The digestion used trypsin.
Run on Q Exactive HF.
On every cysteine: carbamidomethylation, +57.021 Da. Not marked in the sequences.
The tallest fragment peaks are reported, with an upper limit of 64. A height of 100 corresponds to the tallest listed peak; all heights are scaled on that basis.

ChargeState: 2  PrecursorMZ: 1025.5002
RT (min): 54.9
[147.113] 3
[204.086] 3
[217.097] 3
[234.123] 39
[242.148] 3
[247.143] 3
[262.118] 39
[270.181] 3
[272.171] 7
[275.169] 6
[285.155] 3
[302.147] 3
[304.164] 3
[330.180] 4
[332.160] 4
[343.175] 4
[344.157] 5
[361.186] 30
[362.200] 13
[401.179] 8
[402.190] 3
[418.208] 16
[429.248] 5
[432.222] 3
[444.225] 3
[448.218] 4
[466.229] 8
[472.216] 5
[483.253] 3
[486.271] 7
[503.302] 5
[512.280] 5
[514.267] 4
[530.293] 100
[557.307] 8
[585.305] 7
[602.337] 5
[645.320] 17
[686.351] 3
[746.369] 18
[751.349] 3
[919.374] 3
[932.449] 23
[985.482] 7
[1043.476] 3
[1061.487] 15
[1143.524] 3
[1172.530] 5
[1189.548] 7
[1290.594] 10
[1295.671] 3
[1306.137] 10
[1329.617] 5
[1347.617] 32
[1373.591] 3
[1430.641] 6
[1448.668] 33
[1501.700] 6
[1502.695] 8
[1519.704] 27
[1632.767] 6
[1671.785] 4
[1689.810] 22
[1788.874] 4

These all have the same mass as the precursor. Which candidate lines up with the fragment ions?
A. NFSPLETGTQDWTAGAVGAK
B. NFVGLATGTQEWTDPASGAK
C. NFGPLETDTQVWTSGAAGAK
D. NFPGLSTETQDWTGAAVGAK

Choice B, NFVGLATGTQEWTDPASGAK. The counts of b and y ions that match are 5 for A, 18 for B, 4 for C and 4 for D.

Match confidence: 99%
Ion assignments:
* 147.113 = y1
* 275.169 = y3
* 362.200 = y4
* 530.293 = y6
* 645.320 = y7
* 746.369 = y8
* 932.449 = y9
* 1061.487 = y10
* 1189.548 = y11
* 1290.594 = y12
* 1347.617 = y13
* 1448.668 = y14
* 1519.704 = y15
* 1689.810 = y17
* 1788.874 = y18
* 262.118 = b2
* 361.186 = b3
* 418.208 = b4
* 512.280 = y6-H2O
* 1043.476 = y10-H2O
* 1172.530 = y11-NH3
* 1329.617 = y13-H2O
* 1430.641 = y14-H2O
* 1501.700 = y15-H2O
* 751.349 = y15-H2O++
* 343.175 = b3-H2O
* 344.157 = b3-NH3
* 401.179 = b4-NH3
* 514.267 = b5-NH3
* 585.305 = b6-NH3
* 686.351 = b7-NH3
* 1502.695 = b14-H2O
* 234.123 = a2
* 242.148 = GLA internal
* 247.143 = FV internal
* 270.181 = VGL internal
* 304.164 = FVG internal